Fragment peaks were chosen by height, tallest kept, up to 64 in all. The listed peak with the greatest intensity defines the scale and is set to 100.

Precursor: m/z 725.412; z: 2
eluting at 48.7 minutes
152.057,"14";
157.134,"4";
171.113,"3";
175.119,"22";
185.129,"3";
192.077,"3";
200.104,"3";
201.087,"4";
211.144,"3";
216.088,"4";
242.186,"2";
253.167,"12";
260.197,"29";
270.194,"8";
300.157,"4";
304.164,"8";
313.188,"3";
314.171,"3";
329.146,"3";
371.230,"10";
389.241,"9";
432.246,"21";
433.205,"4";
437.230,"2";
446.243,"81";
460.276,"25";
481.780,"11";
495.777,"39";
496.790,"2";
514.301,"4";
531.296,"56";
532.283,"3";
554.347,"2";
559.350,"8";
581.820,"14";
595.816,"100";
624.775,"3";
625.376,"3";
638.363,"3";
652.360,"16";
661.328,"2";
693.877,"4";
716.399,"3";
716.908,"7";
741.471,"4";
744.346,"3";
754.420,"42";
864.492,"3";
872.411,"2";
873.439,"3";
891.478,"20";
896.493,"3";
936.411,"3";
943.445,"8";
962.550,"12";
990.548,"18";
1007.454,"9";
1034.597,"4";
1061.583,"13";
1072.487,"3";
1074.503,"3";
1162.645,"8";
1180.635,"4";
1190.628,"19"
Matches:
1) IRGQVAEHVAELK: almost certain, 99%
Calculated monoisotopic mass: 1448.8100 Da
Intensity explained: 74%
Bond coverage: 9 of 12
Protein: Bifunctional protein FolD 1/3 (folD1, Q5LNV2)
Protein positions: 15-27
Protein's organism: Ruegeria pomeroyi
Matched peaks:
152.057,"14" none;
157.134,"4" none;
171.113,"3" int. VA;
175.119,"22" none;
185.129,"3" none;
192.077,"3" none;
200.104,"3" none;
201.087,"4" int. AE;
211.144,"3" none;
216.088,"4" none;
242.186,"2" y2-H2O;
253.167,"12" b2-NH3;
260.197,"29" y2;
270.194,"8" b2;
300.157,"4" int. VAE;
304.164,"8" none;
313.188,"3" none;
314.171,"3" int. AEL;
329.146,"3" none;
371.230,"10" y3-H2O;
389.241,"9" y3;
432.246,"21" none;
433.205,"4" none;
437.230,"2" none;
446.243,"81" b8^2+;
460.276,"25" y4;
481.780,"11" none;
495.777,"39" b9^2+;
496.790,"2" none;
514.301,"4" none;
531.296,"56" b10^2+;
532.283,"3" none;
554.347,"2" b5;
559.350,"8" y5;
581.820,"14" y11-H2O^2+;
595.816,"100" b11^2+;
624.775,"3" none;
625.376,"3" b6;
638.363,"3" none;
652.360,"16" b12^2+;
661.328,"2" none;
693.877,"4" none;
716.399,"3" none;
716.908,"7" none;
741.471,"4" none;
744.346,"3" none;
754.420,"42" b7;
864.492,"3" none;
872.411,"2" none;
873.439,"3" none;
891.478,"20" b8;
896.493,"3" none;
936.411,"3" none;
943.445,"8" none;
962.550,"12" a9;
990.548,"18" b9;
1007.454,"9" none;
1034.597,"4" none;
1061.583,"13" b10;
1072.487,"3" none;
1074.503,"3" none;
1162.645,"8" none;
1180.635,"4" y11;
1190.628,"19" b11

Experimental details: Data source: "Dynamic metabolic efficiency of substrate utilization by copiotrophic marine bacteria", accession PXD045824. Organisms in this study: Alteromonas macleodii and Ruegeria pomeroyi DSS-3. Conditions of this sample: strain: DSS-3; material: cells; medium: glucose + acetate. For digestion, trypsin was used. Spectra were acquired on Orbitrap Fusion.